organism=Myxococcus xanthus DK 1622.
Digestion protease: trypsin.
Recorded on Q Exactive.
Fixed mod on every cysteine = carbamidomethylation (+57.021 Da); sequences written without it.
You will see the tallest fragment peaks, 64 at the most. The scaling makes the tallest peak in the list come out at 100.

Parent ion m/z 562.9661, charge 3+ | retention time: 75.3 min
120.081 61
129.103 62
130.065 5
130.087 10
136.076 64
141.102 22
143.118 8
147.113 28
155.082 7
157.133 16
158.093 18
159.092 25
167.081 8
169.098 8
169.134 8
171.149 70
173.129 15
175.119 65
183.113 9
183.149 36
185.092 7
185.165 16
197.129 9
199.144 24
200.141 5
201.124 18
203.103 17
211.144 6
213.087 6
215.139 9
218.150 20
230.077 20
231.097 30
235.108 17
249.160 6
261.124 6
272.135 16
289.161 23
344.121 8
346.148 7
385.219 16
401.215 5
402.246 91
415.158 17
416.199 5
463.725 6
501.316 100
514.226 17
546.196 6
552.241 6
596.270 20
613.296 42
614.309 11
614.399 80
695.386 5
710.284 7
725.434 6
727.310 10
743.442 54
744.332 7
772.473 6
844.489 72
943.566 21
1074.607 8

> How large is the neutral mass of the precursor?
The m/z less the proton mass (1.00728), all multiplied by 3, is 1685.876 Da.

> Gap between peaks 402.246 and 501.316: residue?
The gap is 99.070, which matches valine (V), residue mass 99.068.

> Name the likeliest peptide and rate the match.
* VVNDNAMVTELVLNR (high)

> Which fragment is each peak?
y4	501.316
y3	402.246
y5	614.399
y7	844.489
a2	171.149
y1	175.119
y6	743.442
b6	613.296
int TE	231.097
b2	199.144
y2	289.161
y8	943.566
b6-NH3	596.270
int ND	230.077
int VT	201.124
y1-NH3	158.093
int TE-CO	203.103
int NDNA	415.158
y2-NH3	272.135
y3-NH3	385.219
int VT-CO	173.129
b7-NH3	727.310
int VT-H2O	183.113
y9	1074.607
int NDN	344.121
b7	744.332
int TE-H2O	213.087
y6-H2O	725.434
int NAMV	416.199